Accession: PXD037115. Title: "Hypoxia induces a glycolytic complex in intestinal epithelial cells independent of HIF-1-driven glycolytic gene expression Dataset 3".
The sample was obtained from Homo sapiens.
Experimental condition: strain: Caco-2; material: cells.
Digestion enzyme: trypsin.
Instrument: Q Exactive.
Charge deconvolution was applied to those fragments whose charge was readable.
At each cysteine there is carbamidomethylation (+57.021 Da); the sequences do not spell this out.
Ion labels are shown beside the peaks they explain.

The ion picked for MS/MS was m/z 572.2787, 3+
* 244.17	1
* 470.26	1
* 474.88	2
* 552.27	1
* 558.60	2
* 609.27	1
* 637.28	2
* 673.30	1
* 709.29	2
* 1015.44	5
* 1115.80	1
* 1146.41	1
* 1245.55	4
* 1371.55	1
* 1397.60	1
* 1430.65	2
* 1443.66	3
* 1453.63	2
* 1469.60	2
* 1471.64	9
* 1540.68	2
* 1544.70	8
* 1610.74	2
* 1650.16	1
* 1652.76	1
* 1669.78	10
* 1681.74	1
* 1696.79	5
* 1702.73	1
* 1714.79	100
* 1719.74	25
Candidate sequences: not identified
Precursor neutral mass: 1713.814 Da